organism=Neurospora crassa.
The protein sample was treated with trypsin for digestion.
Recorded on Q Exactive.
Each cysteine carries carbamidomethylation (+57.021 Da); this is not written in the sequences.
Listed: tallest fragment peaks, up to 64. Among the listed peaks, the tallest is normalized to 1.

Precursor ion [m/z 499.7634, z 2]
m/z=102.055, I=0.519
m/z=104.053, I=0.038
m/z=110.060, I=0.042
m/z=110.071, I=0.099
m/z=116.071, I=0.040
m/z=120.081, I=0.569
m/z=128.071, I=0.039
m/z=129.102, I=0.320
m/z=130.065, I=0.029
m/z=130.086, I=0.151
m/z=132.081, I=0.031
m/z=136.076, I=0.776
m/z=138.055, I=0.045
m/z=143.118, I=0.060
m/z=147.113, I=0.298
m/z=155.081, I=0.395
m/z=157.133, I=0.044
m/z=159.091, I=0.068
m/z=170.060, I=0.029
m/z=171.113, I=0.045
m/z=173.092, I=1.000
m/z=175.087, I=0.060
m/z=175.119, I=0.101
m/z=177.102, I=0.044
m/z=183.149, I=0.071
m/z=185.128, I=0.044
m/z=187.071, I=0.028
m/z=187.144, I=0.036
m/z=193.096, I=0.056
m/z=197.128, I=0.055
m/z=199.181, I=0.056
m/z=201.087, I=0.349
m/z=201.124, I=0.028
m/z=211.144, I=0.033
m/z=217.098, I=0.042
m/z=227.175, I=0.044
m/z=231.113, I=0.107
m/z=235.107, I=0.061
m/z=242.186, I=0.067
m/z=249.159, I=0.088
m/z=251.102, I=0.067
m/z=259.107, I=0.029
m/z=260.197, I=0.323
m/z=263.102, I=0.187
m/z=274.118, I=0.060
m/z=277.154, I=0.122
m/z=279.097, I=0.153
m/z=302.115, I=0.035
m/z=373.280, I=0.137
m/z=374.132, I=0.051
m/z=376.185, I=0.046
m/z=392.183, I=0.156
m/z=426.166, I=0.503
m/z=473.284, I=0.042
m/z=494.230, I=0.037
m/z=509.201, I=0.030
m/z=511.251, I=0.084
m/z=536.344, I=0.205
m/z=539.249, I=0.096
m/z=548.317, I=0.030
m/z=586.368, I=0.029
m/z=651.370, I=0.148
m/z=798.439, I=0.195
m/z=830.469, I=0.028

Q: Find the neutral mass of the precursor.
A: 997.512 Da, i.e. (m/z − 1.00728) × 2.

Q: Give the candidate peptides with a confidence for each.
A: AEFDYLLK (very high, 99%)

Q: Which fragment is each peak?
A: immonium E at 102.055 | immonium F at 120.081 | y1-H2O at 129.102 | y1-NH3 at 130.086 | immonium Y at 136.076 | y1 at 147.113 | a2 at 173.092 | internal-LL-CO at 199.181 | b2 at 201.087 | internal-LL at 227.175 | internal-FD-CO at 235.107 | y2-H2O at 242.186 | internal-YL-CO at 249.159 | internal-DY-CO at 251.102 | y2 at 260.197 | internal-FD at 263.102 | internal-YL at 277.154 | internal-DY at 279.097 | y3 at 373.280 | internal-DYL at 392.183 | internal-FDY at 426.166 | y4 at 536.344 | internal-FDYL at 539.249 | y5 at 651.370 | y6 at 798.439

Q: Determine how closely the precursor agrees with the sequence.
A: The m/z should be 499.7633 in theory, so the error is +0.2 ppm.

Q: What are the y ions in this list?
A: y1, y2, y3, y4, y5 and y6.

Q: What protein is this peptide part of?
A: Elongation factor G, mitochondrial (mef1, Q7SH14), residues 590 to 597.

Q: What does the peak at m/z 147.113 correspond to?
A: At m/z 147.113 the ion is y1, which denotes the last residue (K), charge 1+.